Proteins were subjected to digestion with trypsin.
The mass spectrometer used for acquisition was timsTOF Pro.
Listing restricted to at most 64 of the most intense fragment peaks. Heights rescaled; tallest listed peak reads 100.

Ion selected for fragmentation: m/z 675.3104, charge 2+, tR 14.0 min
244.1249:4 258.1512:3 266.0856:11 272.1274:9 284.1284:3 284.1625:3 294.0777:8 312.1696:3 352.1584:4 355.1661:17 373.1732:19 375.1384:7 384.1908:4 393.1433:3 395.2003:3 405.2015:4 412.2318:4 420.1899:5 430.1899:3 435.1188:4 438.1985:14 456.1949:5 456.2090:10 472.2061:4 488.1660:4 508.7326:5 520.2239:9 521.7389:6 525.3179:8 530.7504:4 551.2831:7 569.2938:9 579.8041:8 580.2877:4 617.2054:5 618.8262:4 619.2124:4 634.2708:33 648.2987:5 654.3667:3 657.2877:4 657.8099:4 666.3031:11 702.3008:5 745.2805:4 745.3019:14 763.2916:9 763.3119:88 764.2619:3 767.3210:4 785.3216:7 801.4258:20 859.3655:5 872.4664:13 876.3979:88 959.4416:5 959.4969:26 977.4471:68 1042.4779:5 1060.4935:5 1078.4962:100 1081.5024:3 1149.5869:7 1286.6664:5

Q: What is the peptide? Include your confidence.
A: DGVTTIENDEEK
Confidence: 99%

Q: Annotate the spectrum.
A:
m/z 1078.4962: y9
m/z 876.3979: y7
m/z 763.3119: y6
m/z 977.4471: y8
m/z 634.2708: y5
m/z 373.1732: b4
m/z 355.1661: b4-H2O
m/z 745.3019: y6-H2O
m/z 666.3031: precursor-H2O^2
m/z 456.2090: b5-H2O
m/z 520.2239: y4
m/z 569.2938: b6-H2O
m/z 272.1274: b3
m/z 959.4416: y8-H2O
m/z 1060.4935: y9-H2O
m/z 859.3655: y7-NH3
m/z 405.2015: y3
m/z 472.2061: internal IEND
m/z 530.7504: y9-H2O^2
m/z 488.1660: internal ENDE
m/z 430.1899: y7-NH3^2

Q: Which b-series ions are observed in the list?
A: b3 and b4.